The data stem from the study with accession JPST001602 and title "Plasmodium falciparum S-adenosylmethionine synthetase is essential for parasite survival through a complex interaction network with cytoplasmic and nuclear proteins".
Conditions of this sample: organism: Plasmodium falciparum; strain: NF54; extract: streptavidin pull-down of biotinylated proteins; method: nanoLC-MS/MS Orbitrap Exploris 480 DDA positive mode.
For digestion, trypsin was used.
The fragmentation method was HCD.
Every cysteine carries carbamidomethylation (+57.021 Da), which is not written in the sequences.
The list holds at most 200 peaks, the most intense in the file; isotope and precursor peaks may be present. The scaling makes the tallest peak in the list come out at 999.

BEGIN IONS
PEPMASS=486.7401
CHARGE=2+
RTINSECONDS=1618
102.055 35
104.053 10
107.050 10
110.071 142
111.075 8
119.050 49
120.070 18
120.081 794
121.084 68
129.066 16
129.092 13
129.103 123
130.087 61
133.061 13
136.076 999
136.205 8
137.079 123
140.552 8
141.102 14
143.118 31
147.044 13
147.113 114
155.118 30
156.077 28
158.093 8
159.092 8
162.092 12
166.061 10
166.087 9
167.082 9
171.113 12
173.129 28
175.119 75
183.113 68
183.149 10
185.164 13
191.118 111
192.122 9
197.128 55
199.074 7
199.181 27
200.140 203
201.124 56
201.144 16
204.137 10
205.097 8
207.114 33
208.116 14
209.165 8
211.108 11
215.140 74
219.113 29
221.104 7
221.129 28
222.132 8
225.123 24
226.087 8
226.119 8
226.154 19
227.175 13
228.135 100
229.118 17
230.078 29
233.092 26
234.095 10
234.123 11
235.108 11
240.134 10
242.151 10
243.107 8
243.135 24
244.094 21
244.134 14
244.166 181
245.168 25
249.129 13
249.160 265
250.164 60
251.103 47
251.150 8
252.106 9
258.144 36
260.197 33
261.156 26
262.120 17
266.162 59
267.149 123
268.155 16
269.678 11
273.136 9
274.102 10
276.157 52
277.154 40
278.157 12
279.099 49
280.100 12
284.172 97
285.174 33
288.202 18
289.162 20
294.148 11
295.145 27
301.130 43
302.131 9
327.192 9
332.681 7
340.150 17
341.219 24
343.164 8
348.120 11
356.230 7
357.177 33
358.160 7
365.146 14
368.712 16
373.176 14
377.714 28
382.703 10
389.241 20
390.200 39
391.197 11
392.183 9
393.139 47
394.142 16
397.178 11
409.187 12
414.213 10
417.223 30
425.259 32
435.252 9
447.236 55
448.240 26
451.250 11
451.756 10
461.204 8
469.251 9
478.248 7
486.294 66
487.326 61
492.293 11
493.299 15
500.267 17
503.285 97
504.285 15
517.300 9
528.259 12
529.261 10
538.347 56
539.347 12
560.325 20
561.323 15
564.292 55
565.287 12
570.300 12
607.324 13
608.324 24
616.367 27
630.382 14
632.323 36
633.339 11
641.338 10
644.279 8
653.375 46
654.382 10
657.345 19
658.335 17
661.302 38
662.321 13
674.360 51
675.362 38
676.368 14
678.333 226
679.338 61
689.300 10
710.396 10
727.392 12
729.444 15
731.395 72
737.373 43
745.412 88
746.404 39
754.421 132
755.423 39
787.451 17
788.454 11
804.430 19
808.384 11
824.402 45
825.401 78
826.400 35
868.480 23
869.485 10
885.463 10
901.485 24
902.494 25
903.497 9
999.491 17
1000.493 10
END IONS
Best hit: FFNFQNR (confident)
Modifications: none
Calculated monoisotopic mass: 971.4613 Da
Error: +4.4 ppm
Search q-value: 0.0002
Precursor neutral mass: 971.466 Da
Peak annotations: 120.081 (imm(F)), 121.084 (imm(F) isotope), 158.093 (y1-NH3), 175.119 (y1), 267.149 (a2), 268.155 (a2 isotope), 289.162 (y2), 295.145 (b2), 409.187 (b3), 417.223 (y3), 564.292 (y4), 661.302 (y5-NH3), 678.333 (y5), 679.338 (y5 isotope), 825.401 (y6), 826.400 (y6 isotope)
Probable co-eluting peptide: YIYDNINLYHK/3 at m/z 485.92, with 147.113 (y1), 277.154 (b2), 284.172 (y2), 447.236 (y3), 674.360 (y5), 787.451 (y6), 901.485 (y7)